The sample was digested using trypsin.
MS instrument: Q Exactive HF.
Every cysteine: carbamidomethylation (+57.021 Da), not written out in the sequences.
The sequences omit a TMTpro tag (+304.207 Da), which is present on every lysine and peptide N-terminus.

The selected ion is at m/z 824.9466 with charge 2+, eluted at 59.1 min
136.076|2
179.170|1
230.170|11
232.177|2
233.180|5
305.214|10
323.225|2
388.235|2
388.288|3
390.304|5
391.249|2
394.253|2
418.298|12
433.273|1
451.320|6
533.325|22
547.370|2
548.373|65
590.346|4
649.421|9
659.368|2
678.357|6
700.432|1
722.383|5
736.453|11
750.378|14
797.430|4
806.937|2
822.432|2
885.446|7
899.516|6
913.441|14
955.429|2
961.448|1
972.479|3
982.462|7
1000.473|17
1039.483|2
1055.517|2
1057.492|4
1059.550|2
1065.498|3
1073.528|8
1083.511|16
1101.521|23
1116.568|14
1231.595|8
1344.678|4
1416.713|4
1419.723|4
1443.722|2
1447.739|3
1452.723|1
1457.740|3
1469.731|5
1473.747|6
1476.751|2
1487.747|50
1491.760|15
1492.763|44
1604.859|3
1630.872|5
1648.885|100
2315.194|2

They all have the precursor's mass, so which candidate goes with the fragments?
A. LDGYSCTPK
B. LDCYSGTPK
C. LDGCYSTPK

C
Matched b and y ions per candidate: 11 for A, 9 for B and 15 for C.

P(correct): 0.99
Peak identities: y1 +K at 451.320, y2 +P at 548.373, y3 +T at 649.421, y4 +S at 736.453, y5 +Y at 899.516, y6 +C at 1059.550, y7 +G at 1116.568, y8 +D at 1231.595, b1 +L at 418.298, b2 +D at 533.325, b3 +G at 590.346, b4 +C at 750.378, b5 +Y at 913.441, b6 +S at 1000.473, b7 +T at 1101.521, b6-H2O at 982.462, b7-H2O at 1083.511, a1 at 390.304, a4 at 722.383, a5 at 885.446, a6 at 972.479, a7 at 1073.528, prec at 1648.885, Imm-Y at 136.076, intact tag at 305.214